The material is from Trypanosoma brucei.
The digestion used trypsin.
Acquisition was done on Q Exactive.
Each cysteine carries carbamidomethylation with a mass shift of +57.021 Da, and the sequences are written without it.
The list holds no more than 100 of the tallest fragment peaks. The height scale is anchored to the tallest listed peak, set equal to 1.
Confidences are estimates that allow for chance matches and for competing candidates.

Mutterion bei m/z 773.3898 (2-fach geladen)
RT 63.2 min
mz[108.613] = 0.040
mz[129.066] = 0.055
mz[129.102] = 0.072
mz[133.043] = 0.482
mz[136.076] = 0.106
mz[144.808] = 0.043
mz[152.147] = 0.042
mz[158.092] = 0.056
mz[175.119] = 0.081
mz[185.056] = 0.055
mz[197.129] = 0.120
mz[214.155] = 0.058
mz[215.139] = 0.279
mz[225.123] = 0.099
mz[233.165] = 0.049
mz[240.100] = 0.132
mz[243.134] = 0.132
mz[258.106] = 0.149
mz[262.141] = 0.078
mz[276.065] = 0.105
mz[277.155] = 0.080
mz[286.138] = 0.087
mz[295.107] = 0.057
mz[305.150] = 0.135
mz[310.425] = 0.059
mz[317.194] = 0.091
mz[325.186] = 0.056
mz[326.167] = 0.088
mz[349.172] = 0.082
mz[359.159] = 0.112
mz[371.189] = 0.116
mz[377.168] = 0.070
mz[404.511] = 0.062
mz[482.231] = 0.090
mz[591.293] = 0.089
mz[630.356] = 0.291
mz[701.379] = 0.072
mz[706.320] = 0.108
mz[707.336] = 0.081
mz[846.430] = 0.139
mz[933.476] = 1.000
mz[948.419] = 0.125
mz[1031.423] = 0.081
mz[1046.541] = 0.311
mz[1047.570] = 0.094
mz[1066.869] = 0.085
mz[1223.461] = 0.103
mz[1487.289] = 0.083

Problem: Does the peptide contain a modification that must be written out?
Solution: The answer is no.

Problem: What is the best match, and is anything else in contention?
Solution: ELEQISSEALEAAR
Probability correct: 0.99

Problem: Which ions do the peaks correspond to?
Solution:
158.092 y1-NH3+
175.119 y1+
215.139 a2+
225.123 b2-H2O+
240.100 int(EQ-H2O)
243.134 b2+
258.106 int(EQ)
317.194 y3+
482.231 b4-H2O+
630.356 y6+
846.430 y8+
933.476 y9+
1046.541 y10+

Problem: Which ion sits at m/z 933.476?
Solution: m/z 933.476, ion y9+, the last 9 residues (SSEALEAAR), charge 1+.

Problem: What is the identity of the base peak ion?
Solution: m/z: 933.476 | Ion: y9+ | Description: the last 9 residues (SSEALEAAR), charge 1+

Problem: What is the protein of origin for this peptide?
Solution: 60S ribosomal protein L10, putative (Tb09.211.0110, Q38EC5), residues 56 to 69.

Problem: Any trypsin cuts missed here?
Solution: Zero.